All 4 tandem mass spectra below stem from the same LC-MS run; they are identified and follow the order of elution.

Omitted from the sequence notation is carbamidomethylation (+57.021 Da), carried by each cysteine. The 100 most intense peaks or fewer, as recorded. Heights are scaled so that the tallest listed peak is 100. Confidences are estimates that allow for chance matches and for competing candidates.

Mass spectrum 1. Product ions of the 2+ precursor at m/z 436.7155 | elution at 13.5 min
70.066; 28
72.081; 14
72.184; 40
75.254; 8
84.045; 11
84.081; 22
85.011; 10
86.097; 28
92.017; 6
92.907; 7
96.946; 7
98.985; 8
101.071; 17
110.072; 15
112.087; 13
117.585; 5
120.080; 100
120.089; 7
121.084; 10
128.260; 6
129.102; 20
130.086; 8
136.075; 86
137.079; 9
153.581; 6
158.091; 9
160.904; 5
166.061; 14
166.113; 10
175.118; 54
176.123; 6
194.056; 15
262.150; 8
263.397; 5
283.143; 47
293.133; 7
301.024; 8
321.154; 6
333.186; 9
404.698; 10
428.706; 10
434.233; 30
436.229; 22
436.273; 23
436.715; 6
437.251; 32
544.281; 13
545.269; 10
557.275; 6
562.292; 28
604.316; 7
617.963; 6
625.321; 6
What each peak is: imm F at 120.080 | imm Y at 136.075 | y1 at 175.118 | a2 at 283.143 | y4 at 434.233 | y5 at 562.292 | imm Q at 101.071 | y5-H2O at 544.281 | imm R-NH3 at 112.087 | imm Q-NH3 at 84.045 | y5-NH3 at 545.269 | imm F iso1 at 121.084 | y3 at 333.186 | y1-NH3 at 158.091 | imm Y iso1 at 137.079 | b2-H2O at 293.133 | p^2 at 436.715 | y1 iso1 at 176.123
Peptide: FYQTTGR, 0.95
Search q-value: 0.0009 | Precursor neutral mass: 871.416 Da

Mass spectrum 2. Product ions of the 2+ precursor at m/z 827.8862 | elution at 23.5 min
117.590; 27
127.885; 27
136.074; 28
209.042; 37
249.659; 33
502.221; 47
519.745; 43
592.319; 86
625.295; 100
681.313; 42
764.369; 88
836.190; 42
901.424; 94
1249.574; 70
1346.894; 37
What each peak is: y11^2 at 625.295 | y8 at 901.424 | y7 at 764.369 | y5 at 592.319 | y11 at 1249.574 | y9^2 at 519.745 | imm Y at 136.074
Peptide: IYEPNHHGDAAFQR, 0.90
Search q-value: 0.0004 | Precursor neutral mass: 1653.758 Da

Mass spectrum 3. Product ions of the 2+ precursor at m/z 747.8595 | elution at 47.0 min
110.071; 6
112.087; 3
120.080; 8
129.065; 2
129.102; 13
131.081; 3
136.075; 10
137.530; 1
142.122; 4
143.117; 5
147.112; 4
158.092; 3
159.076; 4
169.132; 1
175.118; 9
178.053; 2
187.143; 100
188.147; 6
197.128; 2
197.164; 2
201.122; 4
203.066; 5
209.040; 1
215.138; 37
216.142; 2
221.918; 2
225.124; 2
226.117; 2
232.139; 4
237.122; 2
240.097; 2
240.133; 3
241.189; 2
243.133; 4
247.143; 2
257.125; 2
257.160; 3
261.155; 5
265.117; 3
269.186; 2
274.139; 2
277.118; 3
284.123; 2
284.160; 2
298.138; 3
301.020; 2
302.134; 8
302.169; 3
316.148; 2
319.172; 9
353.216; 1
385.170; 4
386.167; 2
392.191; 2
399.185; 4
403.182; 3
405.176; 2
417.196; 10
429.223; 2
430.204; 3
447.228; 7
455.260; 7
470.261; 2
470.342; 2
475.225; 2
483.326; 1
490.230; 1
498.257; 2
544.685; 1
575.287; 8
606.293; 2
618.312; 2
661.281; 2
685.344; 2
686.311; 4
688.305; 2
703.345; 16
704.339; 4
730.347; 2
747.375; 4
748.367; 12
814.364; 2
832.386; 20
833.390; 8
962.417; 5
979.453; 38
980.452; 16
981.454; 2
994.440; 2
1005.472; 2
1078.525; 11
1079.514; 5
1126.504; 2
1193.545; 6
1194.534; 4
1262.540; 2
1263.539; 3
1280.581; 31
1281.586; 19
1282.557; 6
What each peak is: a2 at 187.143 | y8 at 979.453 | b2 at 215.138 | y11 at 1280.581 | y7 at 832.386 | y11 iso1 at 1281.586 | y6 at 703.345 | y8 iso1 at 980.452 | y9 at 1078.525 | b4 at 417.196 | y1 at 175.118 | y3 at 319.172 | imm F at 120.080 | y7 iso1 at 833.390 | internal-SDV at 302.134 | y5 at 575.287 | y4 at 447.228 | a2 iso1 at 188.147 | y10 at 1193.545 | internal-SD at 203.066 | y8-NH3 at 962.417 | b4-H2O at 399.185 | y2 at 232.139 | internal-IS at 201.122 | y6-NH3 at 686.311 | internal-ISD-H2O at 298.138 | imm R-NH3 at 112.087 | b3 at 302.169 | internal-FE at 277.118 | y4-NH3 at 430.204 | y1-NH3 at 158.092 | b5-H2O at 498.257 | internal-QQ at 257.125 | b2 iso1 at 216.142 | y8 iso2 at 981.454 | internal-ISD at 316.148 | internal-EQQ at 386.167 | b3-H2O at 284.160 | internal-SDV-H2O at 284.123 | internal-VF at 247.143 | b2-H2O at 197.128 | y4-H2O at 429.223 | internal-FEQ at 405.176 | y8^2 at 490.230
Peptide: TISDVFEQQQSGR, 0.99
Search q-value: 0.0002 | Precursor neutral mass: 1493.704 Da

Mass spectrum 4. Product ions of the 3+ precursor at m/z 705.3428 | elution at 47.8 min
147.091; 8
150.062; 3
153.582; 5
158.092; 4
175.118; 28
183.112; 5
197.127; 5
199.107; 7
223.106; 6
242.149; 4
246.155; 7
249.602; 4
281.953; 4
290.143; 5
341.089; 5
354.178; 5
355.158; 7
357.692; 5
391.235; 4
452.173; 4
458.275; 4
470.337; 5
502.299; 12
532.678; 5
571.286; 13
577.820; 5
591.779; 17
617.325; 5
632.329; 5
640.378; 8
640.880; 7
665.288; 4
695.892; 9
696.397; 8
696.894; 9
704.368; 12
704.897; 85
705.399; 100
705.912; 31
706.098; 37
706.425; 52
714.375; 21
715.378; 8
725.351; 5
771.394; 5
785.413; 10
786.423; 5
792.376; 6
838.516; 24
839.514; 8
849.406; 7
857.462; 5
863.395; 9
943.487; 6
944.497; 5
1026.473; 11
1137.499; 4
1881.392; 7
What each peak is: y1 at 175.118 | y6 at 714.375 | y4 at 502.299 | y7 at 785.413 | y16-H2O^2 at 863.395 | y6 iso1 at 715.378 | internal-PEQ at 355.158 | y9 at 943.487 | y6^2 at 357.692 | b3-NH3 at 354.178 | y2 at 290.143 | b6 at 725.351 | y7 iso1 at 786.423 | y5 at 617.325 | y9 iso1 at 944.497 | y1-NH3 at 158.092
Peptide: KQNPEQIADM[Oxidation]SAAPDVLDR, 0.90
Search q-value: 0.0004 | Precursor neutral mass: 2113.007 Da

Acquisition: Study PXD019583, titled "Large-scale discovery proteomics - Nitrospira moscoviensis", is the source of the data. Sample organism: Nitrospira moscoviensis. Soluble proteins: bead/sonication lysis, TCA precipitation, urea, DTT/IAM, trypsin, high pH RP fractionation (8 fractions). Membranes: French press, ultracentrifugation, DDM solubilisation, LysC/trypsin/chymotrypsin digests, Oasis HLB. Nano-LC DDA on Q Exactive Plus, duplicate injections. The sample: run type: fraction series; strain: M-1; genome: NZ_CP011801.1; material: cells; medium: NOB mineral salts medium with nitrite; setting: membrane bioreactor, steady state; extract: soluble protein fraction, high pH reversed-phase fractionated; fraction: high pH fraction 3. Proteins were subjected to digestion with trypsin.